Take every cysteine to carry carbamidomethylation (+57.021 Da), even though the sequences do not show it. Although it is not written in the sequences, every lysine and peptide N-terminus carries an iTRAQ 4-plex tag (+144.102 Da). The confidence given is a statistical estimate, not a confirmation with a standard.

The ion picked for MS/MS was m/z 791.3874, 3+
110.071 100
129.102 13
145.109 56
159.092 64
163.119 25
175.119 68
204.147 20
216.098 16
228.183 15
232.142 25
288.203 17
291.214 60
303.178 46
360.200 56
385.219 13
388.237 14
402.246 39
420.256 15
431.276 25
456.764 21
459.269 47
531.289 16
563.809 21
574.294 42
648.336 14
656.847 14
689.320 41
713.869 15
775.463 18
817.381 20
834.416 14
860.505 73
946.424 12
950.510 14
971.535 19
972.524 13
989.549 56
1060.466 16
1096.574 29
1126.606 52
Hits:
* SAGVDDQENWHEGKENIR | 99%
Elemental formula: C94[13C]6H154N30[15N]2O35; Monoisotopic mass: 2371.1396 Da; Mass error: +0.3 ppm; Explained intensity: 80%; Backbone bonds with an ion: 16 of 17; Protein: Cytosol aminopeptidase (Lap3, Q9CPY7); Protein positions: 105-122; Residues the ladder does not order: G13-K14
Marked peaks: 110.07: imm. H | 145.11: intact tag | 159.09: imm. W | 175.12: y1 | 204.15: a1 | 232.14: b1 | 288.20: y2 | 303.18: b2 | 360.20: b3 | 385.22: y3-NH3 | 402.25: y3 | 431.28: a4 | 459.27: b4 | 531.29: y4 | 563.81: y8++ | 574.29: b5 | 648.34: y9-NH3++ | 656.85: y9++ | 689.32: b6 | 713.87: y10++ | 817.38: b7 | 860.51: y6 | 946.42: b8 | 971.54: y7-H2O | 972.52: y7-NH3 | 989.55: y7 | 1060.47: b9 | 1126.61: y8

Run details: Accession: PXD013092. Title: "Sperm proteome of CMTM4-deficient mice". The specimen is from Mus musculus. Conditions of this sample: material: sperm; itraq mix: Cmtm4 knockout and wild type. Peptides were generated by digestion with trypsin. These spectra were measured on Q Exactive.